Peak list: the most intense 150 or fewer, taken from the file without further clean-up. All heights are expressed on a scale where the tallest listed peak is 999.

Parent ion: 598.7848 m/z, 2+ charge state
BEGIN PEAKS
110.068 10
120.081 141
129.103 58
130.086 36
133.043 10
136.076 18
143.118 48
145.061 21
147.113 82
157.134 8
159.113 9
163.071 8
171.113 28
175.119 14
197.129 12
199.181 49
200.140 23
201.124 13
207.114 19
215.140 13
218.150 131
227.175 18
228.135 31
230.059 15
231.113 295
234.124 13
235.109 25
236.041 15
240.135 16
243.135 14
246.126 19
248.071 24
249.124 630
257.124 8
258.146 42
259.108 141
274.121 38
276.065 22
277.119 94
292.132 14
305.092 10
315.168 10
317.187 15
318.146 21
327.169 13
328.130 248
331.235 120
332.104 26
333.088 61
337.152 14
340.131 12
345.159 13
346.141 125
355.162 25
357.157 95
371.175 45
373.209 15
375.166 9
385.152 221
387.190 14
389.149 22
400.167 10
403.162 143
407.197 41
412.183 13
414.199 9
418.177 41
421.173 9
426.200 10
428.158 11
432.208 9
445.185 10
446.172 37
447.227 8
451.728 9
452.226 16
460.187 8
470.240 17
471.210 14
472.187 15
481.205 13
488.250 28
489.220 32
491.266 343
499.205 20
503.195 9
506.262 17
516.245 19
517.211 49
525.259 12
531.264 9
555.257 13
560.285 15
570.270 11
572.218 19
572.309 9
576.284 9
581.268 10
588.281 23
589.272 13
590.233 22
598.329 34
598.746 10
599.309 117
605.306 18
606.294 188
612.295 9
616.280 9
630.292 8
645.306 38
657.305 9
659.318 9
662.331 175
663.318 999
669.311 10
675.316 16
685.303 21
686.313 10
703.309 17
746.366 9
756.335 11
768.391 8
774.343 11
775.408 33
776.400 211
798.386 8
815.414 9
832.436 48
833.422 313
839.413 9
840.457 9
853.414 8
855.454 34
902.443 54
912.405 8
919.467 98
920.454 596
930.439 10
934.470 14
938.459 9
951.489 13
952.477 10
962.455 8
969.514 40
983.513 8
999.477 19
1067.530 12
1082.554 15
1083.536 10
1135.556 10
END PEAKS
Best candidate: EFSGLGN[Deamidated]C[Carbamidomethyl]LAK
Conf.: firm, 98%
Mods: deamidation on N7 and carbamidomethylation on C8
Monoisotopic mass: 1195.5543 Da
Cleavages seen: 10 of 10
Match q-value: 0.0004
From protein: ADP/ATP translocase (g.14625, A0A1B6FIQ2)
Protein positions: 154-164
Residues whose order the peaks leave open: none
Peak assignments: y1 147.113; y2 218.150; y3 331.235; y4 491.266; y5 606.294; y6 663.318; y7 776.400; y8 833.422; y9 920.454; y10 1067.530; b2 277.119; b4 421.173; y1-H2O 129.103; y1-NH3 130.086; y2-H2O 200.140; y2-NH3 201.124; y5-NH3 589.272; y9-H2O 902.443; y9-H2O^2+ 451.728; y10-H2O^2+ 525.259; b2-H2O 259.108; b3-H2O 346.141; b4-H2O 403.162; b5-H2O 516.245; a2 249.124; internal-GL-CO 143.118; internal-SG 145.061; internal-GL 171.113; internal-FS-CO 207.114; internal-GLG 228.135; internal-FS 235.109; internal-SGL-H2O 240.135; internal-C[Carbamidomethyl]L-CO 246.126; internal-N[Deamidated]C[Carbamidomethyl]-CO 248.071; internal-SGL 258.146; internal-C[Carbamidomethyl]L 274.121; internal-N[Deamidated]C[Carbamidomethyl] 276.065; internal-FSG 292.132; internal-SGLG 315.168; internal-GN[Deamidated]C[Carbamidomethyl] 333.088; internal-C[Carbamidomethyl]LA 345.159; internal-N[Deamidated]C[Carbamidomethyl]L 389.149; internal-LGN[Deamidated]C[Carbamidomethyl] 446.172; internal-N[Deamidated]C[Carbamidomethyl]LA 460.187; immonium F 120.081; immonium C(cam) 133.043

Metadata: Spermatostyles microdissected from seminal vesicles, sperm removed, solubilised in Laemmli buffer, separated by SDS-PAGE into 4 slices, in-gel trypsin digestion; nanoLC C18 90 min gradient on Orbitrap Fusion Lumos, data-dependent top-20 CID MS/MS. Experimental condition: organism: Cuerna striata; material: spermatostyles (pooled from several males); extract: SDS-PAGE gel slice, in-gel tryptic digest; fraction: gel slice 2. Protease for the digest: trypsin. Measurements were performed with Orbitrap Fusion Lumos as the instrument.